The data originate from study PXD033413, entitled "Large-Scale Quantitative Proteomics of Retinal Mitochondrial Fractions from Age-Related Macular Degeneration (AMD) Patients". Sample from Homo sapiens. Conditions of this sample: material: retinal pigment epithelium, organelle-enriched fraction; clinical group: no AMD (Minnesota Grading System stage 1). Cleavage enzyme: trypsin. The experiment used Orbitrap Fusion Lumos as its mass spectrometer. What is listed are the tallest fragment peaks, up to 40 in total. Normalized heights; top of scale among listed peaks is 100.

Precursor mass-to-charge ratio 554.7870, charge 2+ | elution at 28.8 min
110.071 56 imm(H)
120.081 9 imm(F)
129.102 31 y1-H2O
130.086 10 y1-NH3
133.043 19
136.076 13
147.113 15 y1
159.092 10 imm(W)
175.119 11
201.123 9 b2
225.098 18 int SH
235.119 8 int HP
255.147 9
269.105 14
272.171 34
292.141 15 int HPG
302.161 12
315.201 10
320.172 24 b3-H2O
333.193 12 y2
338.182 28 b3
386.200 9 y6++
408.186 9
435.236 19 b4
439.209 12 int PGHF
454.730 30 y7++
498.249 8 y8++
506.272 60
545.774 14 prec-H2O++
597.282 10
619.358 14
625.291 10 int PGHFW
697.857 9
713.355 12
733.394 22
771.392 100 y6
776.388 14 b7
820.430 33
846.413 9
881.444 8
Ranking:
#1 LSHPGHFWK, very high, 99%
Formula: C54H73N15O11; Error: -1.8 ppm; Matched intensity: 60%; Observed mass: 1107.559 Da